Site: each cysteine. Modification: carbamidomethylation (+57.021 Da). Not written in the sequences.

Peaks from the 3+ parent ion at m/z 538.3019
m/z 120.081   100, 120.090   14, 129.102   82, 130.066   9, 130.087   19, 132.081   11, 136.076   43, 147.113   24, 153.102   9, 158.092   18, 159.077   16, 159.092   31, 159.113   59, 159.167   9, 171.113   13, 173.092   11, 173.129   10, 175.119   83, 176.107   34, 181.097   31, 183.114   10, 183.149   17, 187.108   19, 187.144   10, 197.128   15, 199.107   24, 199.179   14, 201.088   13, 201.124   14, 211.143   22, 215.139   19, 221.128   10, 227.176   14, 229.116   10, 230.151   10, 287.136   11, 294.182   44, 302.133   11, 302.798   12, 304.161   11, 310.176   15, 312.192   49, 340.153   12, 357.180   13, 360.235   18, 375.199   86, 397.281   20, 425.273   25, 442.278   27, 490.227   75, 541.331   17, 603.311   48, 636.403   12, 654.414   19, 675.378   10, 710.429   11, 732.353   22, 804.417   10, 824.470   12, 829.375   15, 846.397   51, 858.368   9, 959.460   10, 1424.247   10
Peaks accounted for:
175.12: y1 +R
304.16: y2 +E
375.20: y3 +A
490.23: y4 +D
603.31: y5 +L
732.35: y6 +E
846.40: y7 +N
230.15: b2 +TK
541.33: b5 +PTI
654.41: b6 +I
158.09: y1-NH3
287.14: y2-NH3
829.38: y7-NH3
310.18: b3-NH3
636.40: b6-H2O
294.18: int PTI-H2O
312.19: int PTI
357.18: int INE
425.27: int PTII
Best hit: TKPTIIINELDAER (very high, 98%)
Mods: none
Elemental formula: C70H121N19O24
Bonds covered: 10 of 13
Organism: Proteus mirabilis
Observed mass: 1611.884 Da
Order not fixed by the main ion series: T1-K2, P3-I5

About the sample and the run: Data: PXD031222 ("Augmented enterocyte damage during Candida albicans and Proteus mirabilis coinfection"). Organisms in this study: Candida albicans and Proteus mirabilis HI4320. The protease used was trypsin. Measurements were performed with Q Exactive HF as the instrument.